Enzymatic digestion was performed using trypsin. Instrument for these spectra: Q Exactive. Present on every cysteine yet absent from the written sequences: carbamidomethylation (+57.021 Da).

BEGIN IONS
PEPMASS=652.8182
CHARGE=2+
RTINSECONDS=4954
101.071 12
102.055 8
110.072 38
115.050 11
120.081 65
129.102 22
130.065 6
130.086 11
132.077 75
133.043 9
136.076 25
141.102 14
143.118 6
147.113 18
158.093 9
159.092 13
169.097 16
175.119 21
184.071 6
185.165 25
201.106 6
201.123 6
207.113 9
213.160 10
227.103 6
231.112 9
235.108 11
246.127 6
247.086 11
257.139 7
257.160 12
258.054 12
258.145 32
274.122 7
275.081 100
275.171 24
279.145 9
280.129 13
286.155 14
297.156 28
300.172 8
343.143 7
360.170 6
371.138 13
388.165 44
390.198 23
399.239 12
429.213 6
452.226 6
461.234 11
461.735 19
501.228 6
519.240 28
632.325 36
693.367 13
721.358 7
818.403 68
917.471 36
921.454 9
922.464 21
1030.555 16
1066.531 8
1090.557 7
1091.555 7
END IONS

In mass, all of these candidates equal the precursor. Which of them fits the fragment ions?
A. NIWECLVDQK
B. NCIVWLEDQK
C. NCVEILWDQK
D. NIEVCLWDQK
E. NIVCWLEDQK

Choice B, NCIVWLEDQK.

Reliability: very strong, 99%
Annotation:
- y1, 147.113
- y2, 275.171
- y3, 390.198
- y4, 519.240
- y5, 632.325
- y6, 818.403
- y7, 917.471
- y8, 1030.555
- b2, 275.081
- b3, 388.165
- y1-18, 129.102
- y1-17, 130.086
- y2-18, 257.160
- y2-17, 258.145
- y4-18, 501.228
- b2-17, 258.054
- b3-17, 371.138
- a2, 247.086
- a3, 360.170
- internal-IV-28, 185.165
- internal-IV, 213.160
- internal-CI-28, 246.127
- internal-CI, 274.122
- internal-VW, 286.155
- internal-WL, 300.172
- internal-IVW, 399.239
- internal-WLE, 429.213
- Imm-Q, 101.071
- Imm-E, 102.055
- Imm-C(cam), 133.043
- Imm-W, 159.092